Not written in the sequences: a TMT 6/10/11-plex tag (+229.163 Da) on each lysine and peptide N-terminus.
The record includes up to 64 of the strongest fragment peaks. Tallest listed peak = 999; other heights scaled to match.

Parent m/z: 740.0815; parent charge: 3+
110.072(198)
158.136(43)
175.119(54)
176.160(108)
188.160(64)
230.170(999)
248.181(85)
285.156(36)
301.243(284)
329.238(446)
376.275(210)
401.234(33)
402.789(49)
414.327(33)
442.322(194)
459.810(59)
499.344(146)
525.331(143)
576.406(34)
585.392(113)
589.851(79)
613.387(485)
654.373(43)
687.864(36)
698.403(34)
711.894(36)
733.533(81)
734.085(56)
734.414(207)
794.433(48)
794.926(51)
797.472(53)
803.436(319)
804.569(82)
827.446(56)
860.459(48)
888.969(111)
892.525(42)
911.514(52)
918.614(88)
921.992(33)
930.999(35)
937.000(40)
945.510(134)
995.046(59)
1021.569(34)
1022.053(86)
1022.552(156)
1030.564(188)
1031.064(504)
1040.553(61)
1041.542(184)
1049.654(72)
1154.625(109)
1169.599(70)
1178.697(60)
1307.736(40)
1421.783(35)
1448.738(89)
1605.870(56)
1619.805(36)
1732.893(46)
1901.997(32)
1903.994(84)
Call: VLGNPSNEEMNAKK
Conf.: 99%
Modified residues: only the fixed ones | Chemical formula: C87[13C]12H167N22[15N]3O29S | Backbone bonds with an ion: 12 of 13 | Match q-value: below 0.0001 | Protein match: Myosin light chain 1/3, skeletal muscle isoform (MYL1, F7AX54) | Observed mass: 2217.223 Da | Residues the ladder does not order: P5-S6
Fragment matches: 230.17 [cleaved tag] | 613.39 [b4] | 329.24 [b1] | 803.44 [y10(2+)] | 301.24 [a1] | 376.28 [y1] | 734.41 [precursor-NH3(3+)] | 442.32 [b2] | 1022.55 [b8-H2O] | 499.34 [b3] | 525.33 [y5(2+)] | 945.51 [y13(2+)] | 585.39 [a4] | 888.97 [y12(2+)] | 918.61 [y4] | 804.57 [y3] | 733.53 [y2] | 589.85 [y6(2+)] | 1049.65 [y5] | 1169.60 [b9] | 1040.55 [b8] | 1178.70 [y6] | 459.81 [y4(2+)] | 734.09 [precursor-H2O(3+)] | 1605.87 [y10] | 797.47 [b6] | 911.51 [b7] | 794.93 [y10-NH3(2+)] | 402.79 [y3(2+)] | 794.43 [y10-H2O(2+)] | 860.46 [y11(2+)] | 654.37 [y7(2+)] | 937.00 [y13-NH3(2+)] | 1307.74 [y7] | 285.16 [int(LGN)] | 1421.78 [y8] | 921.99 [b13(2+)] | 414.33 [a2]

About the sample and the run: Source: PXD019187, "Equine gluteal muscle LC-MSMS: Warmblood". Species sampled: Equus caballus. Sample conditions: strain: Warmblood; material: gluteus medius muscle; mixed groups: myofibrillar myopathy and control horses in one TMT10 set; extract: RIPA buffer protein extract, tryptic peptides. The enzyme used for digestion was trypsin. Tandem mass spectra were obtained on Q Exactive HF.